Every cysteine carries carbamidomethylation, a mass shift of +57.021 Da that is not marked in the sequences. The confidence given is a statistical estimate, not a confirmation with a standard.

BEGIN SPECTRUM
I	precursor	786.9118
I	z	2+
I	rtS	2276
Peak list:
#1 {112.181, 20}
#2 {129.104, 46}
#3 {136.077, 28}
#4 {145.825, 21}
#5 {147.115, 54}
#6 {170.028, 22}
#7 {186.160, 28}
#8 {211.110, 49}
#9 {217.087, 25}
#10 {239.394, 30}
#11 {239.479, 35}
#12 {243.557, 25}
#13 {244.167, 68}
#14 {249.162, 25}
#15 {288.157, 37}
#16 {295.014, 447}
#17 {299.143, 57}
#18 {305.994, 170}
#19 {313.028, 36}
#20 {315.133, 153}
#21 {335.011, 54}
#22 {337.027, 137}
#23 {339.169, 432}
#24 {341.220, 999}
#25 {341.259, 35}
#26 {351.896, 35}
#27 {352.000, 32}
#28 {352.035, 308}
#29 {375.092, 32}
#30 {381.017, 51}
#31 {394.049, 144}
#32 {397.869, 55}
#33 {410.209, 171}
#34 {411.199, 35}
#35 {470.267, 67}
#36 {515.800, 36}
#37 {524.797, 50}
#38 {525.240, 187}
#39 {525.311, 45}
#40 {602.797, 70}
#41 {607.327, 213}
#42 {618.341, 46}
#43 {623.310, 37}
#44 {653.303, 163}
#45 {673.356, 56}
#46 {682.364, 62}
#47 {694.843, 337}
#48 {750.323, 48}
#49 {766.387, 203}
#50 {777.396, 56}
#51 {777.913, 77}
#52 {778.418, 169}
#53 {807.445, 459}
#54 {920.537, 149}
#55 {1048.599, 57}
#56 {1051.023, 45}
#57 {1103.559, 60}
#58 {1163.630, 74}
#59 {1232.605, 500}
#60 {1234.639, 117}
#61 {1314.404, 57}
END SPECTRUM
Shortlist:
1. [Gln->pyro-Glu]-QVQADQISLHEPPK - 0.99
Chemical formula: C69H109N19O23; Calculated monoisotopic mass: 1571.7944 Da; Mass error: +9.3 ppm; Intensity explained: 61%; Cleavages seen: 11 of 13; Taxon: Homo sapiens; Observed mass: 1571.809 Da
Assignments: y3 341.22; b11 1232.61; y7 807.45; b3 339.17; y5 607.33; b7 766.39; b5 525.24; b4 410.21; b6 653.30; internal-QAD 315.13; y8 920.54; y11 1234.64; p-H2O++ 777.91; y10 1163.63; y2 244.17; y4 470.27; b10 1103.56; y9 1048.60; y12-NH3++ 673.36; y1 147.12; y9++ 524.80; b2 211.11; y1-H2O 129.10; y9-H2O++ 515.80

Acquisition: Species sampled: Homo sapiens. Ions fragmented via HCD.